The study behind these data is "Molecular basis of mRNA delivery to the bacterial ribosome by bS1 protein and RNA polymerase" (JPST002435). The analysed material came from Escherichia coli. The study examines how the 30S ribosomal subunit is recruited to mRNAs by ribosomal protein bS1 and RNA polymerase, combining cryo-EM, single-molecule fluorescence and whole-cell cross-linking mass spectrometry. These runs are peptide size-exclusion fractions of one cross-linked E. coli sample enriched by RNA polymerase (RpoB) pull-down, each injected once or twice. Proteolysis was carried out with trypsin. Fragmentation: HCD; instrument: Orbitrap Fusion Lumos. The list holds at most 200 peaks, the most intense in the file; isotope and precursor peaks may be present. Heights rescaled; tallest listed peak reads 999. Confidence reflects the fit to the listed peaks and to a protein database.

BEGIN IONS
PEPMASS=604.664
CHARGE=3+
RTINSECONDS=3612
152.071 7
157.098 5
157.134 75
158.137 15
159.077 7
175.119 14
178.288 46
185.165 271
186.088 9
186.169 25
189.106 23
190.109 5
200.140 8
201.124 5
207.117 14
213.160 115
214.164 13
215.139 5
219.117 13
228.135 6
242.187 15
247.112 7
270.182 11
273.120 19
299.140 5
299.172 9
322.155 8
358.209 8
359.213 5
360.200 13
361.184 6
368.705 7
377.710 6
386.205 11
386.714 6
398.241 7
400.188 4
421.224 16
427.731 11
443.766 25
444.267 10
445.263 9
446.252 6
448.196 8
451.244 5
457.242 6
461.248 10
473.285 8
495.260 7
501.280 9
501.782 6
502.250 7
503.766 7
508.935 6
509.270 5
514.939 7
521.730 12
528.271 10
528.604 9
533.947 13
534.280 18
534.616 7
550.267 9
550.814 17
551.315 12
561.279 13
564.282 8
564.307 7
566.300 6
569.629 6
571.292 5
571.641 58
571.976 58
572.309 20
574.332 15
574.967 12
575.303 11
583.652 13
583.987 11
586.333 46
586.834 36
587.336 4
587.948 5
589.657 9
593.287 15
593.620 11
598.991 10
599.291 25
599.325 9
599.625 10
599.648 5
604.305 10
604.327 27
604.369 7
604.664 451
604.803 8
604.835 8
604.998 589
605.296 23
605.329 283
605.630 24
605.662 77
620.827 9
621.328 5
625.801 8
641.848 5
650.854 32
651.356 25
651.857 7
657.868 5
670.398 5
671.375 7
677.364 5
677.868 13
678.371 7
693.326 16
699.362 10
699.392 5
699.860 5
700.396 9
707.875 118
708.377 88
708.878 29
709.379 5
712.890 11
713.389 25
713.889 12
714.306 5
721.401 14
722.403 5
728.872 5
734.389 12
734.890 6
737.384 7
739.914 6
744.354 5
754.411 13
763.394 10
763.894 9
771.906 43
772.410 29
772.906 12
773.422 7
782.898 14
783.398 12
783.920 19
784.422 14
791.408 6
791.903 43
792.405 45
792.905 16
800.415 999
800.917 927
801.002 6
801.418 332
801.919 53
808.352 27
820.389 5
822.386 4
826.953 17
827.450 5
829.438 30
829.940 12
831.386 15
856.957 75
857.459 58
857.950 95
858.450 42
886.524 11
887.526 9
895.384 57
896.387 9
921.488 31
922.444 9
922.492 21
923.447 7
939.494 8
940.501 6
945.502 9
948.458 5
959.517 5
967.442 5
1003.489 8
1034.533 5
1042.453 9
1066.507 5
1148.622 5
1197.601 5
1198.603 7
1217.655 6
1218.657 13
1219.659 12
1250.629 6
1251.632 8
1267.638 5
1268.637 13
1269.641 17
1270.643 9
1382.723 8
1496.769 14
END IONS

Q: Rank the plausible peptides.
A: VIGQNEAVDAVSNAIRR (confidence 0.99)

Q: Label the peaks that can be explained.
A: y1 175.119; a2 185.165; GQ internal 186.088; a2 M+1 186.169; b2 213.160; b2 M+1 214.164; a3 242.187; b3 270.182; SNA internal 273.120; IGQ internal 299.172; SNAI internal 386.205; b4 398.241; y8²⁺ 443.766; y8²⁺ M+1 444.267; b5-NH3 495.260; y9²⁺ 501.280; y9²⁺ M+1 501.782; y14³⁺ 514.939; y15³⁺ 533.947; y15³⁺ M+1 534.280; y15³⁺ M+2 534.616; y10²⁺ 550.814; y10²⁺ M+1 551.315; y16³⁺ 571.641; y16³⁺ M+1 571.976; y16³⁺ M+2 572.309; y11²⁺ 586.333; y11²⁺ M+1 586.834; y11²⁺ M+2 587.336; p-NH3³⁺ 598.991; p-NH3³⁺ M+1 599.325; p³⁺ 604.664; p³⁺ M+1 604.998; p³⁺ M+2 605.329; p³⁺ M+3 605.662; y12-H2O²⁺ 641.848; y12²⁺ 650.854; y12²⁺ M+1 651.356; y12²⁺ M+2 651.857; y13-NH3²⁺ 699.362; y6-NH3 699.392; y13-NH3²⁺ M+1 699.860; y13²⁺ 707.875; y13²⁺ M+1 708.377; y13²⁺ M+2 708.878; y13²⁺ M+3 709.379; y14-NH3²⁺ 763.394; y14-NH3²⁺ M+1 763.894; y14²⁺ 771.906; y14²⁺ M+1 772.410; y14²⁺ M+2 772.906; y15-H2O²⁺ 791.408; y15-NH3²⁺ 791.903; y15-NH3²⁺ M+1 792.405; y15-NH3²⁺ M+2 792.905; y15²⁺ 800.415; y15²⁺ M+1 800.917; y15²⁺ M+2 801.418; y15²⁺ M+3 801.919; y16²⁺ 856.957; y16²⁺ M+1 857.459; y8 886.524; y8 M+1 887.526